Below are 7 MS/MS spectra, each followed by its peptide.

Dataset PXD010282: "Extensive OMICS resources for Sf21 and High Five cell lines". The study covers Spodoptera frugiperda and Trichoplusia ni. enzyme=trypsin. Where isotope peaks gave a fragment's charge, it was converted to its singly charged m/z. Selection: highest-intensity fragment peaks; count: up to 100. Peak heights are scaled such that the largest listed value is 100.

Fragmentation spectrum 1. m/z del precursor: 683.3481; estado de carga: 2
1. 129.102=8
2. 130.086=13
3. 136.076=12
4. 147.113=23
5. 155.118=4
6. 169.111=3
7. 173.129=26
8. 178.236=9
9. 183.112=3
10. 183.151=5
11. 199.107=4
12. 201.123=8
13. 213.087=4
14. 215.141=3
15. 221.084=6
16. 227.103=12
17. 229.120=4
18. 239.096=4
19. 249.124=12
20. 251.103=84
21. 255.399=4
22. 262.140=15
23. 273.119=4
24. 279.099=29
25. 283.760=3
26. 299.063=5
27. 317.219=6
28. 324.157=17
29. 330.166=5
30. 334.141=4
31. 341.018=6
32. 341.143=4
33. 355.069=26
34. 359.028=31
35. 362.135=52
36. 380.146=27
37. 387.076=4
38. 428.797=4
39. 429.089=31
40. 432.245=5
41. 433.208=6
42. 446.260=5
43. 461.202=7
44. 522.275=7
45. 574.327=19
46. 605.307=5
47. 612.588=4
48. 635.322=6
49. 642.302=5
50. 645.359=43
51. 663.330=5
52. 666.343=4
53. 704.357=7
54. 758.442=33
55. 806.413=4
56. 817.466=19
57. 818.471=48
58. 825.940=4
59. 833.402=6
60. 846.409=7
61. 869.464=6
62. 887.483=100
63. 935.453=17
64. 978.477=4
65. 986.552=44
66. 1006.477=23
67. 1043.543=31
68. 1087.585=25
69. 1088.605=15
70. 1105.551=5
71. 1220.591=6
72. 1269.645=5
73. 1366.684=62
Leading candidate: DYTVELAQEAVK
Certainty: 99%
Other possibilities: none
Mods: none; Chemical formula: C60H96N14O22; Precursor error: -0.5 ppm; Precursor neutral mass: 1364.682 Da; Residues the ladder does not order: D1-Y2, A10-V11
Marked peaks:
147.113,y1
317.219,y3
446.260,y4
574.327,y5
645.359,y6
758.442,y7
887.483,y8
986.552,y9
279.099,b2
380.146,b3
129.102,y1-H2O
130.086,y1-NH3
869.464,y8-H2O
362.135,b3-H2O
461.202,b4-H2O
251.103,a2
173.129,internal-TV-CO
183.112,internal-TV-H2O
201.123,internal-TV
229.120,internal-VE
330.166,internal-TVE
136.076,imm Y

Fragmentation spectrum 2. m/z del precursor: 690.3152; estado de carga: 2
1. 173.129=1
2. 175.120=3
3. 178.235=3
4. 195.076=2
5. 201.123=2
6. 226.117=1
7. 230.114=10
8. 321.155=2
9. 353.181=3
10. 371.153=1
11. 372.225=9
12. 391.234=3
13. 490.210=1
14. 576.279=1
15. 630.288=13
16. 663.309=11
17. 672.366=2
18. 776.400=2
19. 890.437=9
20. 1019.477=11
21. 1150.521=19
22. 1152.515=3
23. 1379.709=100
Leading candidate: TQMENLSSENAR
Certainty: 99%
Other possibilities: none
Mods: none; Chemical formula: C53H90N18O23S; Precursor error: +0.8 ppm; Precursor neutral mass: 1378.616 Da; Residues the ladder does not order: T1-Q2, S8-A11
Marked peaks:
175.120,y1
576.279,y5
663.309,y6
776.400,y7
890.437,y8
1019.477,y9
1150.521,y10
230.114,b2

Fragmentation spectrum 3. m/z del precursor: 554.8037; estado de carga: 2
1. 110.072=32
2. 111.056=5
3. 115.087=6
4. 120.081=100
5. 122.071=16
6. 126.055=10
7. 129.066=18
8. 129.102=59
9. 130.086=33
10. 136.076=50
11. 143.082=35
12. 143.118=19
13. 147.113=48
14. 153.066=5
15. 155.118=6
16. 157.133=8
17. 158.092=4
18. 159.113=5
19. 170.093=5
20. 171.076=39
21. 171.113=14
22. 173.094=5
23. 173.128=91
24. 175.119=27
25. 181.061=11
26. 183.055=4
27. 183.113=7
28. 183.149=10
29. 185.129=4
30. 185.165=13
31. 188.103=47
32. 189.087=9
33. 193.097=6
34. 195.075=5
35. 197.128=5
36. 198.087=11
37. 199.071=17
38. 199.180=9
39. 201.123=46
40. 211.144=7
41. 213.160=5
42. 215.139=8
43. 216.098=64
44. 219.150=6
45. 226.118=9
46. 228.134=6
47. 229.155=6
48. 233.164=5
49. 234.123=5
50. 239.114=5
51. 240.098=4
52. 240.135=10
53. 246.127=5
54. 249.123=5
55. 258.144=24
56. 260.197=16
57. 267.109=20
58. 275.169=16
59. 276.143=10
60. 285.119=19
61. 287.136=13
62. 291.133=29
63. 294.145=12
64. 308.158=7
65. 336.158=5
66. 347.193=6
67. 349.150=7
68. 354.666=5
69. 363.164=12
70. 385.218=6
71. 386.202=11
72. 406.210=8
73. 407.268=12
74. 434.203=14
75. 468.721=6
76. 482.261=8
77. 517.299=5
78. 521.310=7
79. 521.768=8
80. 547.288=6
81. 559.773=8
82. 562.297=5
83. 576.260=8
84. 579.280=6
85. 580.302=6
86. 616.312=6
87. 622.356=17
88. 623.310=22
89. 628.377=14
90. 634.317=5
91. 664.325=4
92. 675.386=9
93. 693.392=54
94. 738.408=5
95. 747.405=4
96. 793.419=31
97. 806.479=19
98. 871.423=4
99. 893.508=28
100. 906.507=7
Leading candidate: NTSIATNFLK
Certainty: 99%
Other possibilities: none
Mods: none; Chemical formula: C49H81N13O16; Precursor error: +0.4 ppm; Precursor neutral mass: 1107.593 Da; Residues the ladder does not order: N1-T2
Marked peaks:
147.113,y1
260.197,y2
407.268,y3
521.310,y4
622.356,y5
693.392,y6
806.479,y7
893.508,y8
216.098,b2
129.102,y1-H2O
130.086,y1-NH3
675.386,y6-H2O
198.087,b2-H2O
199.071,b2-NH3
285.119,b3-H2O
188.103,a2
287.136,internal-ATN
363.164,internal-TNF
434.203,internal-ATNF
120.081,imm F

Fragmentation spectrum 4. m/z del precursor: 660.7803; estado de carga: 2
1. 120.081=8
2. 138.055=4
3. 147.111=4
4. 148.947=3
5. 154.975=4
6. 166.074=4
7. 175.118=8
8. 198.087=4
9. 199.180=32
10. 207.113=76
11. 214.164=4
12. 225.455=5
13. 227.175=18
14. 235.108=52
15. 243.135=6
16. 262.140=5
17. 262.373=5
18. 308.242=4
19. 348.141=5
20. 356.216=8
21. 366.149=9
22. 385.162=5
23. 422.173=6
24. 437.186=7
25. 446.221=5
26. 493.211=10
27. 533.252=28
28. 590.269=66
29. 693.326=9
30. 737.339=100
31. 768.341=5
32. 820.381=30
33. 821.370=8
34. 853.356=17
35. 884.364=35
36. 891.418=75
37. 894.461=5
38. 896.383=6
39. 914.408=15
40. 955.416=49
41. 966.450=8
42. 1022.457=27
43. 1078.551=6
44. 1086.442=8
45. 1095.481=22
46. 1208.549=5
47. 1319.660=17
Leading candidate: SFMAM(+15.99)FGPC(+57.02)TR
Certainty: 99%
Other possibilities: none
Mods: oxidation on M5 and carbamidomethylation on C9; Chemical formula: C56H85N15O16S3; Precursor error: -0.0 ppm; Precursor neutral mass: 1319.546 Da; Residues the ladder does not order: S1-F2, P8-T10
Marked peaks:
175.118,y1
533.252,y4
590.269,y5
737.339,y6
884.364,y7
955.416,y8
1086.442,y9
235.108,b2
366.149,b3
437.186,b4
820.381,y7-CH4SO
891.418,y8-CH4SO
1022.457,y9-CH4SO
348.141,b3-H2O
821.370,b8-CH4SO
207.113,a2
120.081,imm F

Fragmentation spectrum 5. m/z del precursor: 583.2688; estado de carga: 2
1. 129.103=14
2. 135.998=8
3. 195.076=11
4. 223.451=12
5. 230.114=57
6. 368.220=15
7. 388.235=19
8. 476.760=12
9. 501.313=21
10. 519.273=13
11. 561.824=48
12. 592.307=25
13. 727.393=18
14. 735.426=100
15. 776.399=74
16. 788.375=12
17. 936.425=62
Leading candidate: TQC(+57.02)PSPFSNK
Certainty: 90%
Other possibilities: none
Mods: carbamidomethylation on C3; Chemical formula: C49H76N14O17S; Precursor error: -0.3 ppm; Precursor neutral mass: 1164.523 Da; Residues the ladder does not order: T1-Q2, P4-S5, P6-K10
Marked peaks:
592.307,y5
776.399,y7
936.425,y8
230.114,b2
129.103,y1-H2O

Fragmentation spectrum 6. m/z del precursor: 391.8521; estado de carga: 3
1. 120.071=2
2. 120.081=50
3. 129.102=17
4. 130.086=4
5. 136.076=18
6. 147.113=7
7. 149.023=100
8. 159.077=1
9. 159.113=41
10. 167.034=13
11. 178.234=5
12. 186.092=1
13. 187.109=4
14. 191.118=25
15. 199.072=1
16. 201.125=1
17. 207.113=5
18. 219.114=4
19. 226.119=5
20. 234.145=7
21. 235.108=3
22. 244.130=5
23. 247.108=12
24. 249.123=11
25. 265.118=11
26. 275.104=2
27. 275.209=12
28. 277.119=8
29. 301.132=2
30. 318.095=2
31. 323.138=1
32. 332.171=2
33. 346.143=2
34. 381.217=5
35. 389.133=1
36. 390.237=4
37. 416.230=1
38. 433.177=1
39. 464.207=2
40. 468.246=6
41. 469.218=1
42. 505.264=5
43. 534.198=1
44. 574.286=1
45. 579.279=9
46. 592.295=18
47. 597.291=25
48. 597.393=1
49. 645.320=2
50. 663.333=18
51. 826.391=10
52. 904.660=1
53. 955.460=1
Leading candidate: AFEYASDDKK
Certainty: 99%
Other possibilities: none
Mods: none; Chemical formula: C52H76N12O19; Precursor error: -0.4 ppm; Precursor neutral mass: 1172.534 Da; Residues the ladder does not order: A1-F2
Marked peaks:
147.113,y1
275.209,y2
390.237,y3
505.264,y4
592.295,y5
663.333,y6
332.171,y6++
826.391,y7
219.114,b2
129.102,y1-H2O
130.086,y1-NH3
187.109,y3-NH3++
244.130,y4-H2O++
574.286,y5-H2O
645.320,y6-H2O
469.218,y8-H2O++
191.118,a2
318.095,internal-SDD
389.133,internal-ASDD
120.081,imm F
136.076,imm Y

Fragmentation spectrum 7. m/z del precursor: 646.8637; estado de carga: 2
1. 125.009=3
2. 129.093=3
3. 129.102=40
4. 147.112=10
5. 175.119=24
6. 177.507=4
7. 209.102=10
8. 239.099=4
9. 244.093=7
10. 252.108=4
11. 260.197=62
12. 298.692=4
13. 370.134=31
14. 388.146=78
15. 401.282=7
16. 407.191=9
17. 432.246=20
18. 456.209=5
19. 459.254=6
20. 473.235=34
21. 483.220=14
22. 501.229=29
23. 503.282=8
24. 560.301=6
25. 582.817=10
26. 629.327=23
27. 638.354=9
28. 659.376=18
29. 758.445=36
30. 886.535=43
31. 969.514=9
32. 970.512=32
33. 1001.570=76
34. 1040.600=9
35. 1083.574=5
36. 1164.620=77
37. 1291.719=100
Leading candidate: KYDKVEEILR
Certainty: 99%
Other possibilities: none
Mods: none; Chemical formula: C58H97N15O18; Precursor error: -0.6 ppm; Precursor neutral mass: 1291.713 Da; Residues the ladder does not order: none
Marked peaks:
175.119,y1
401.282,y3
659.376,y5
758.445,y6
886.535,y7
1001.570,y8
1164.620,y9
582.817,y9++
407.191,b3
638.354,precursor-NH3++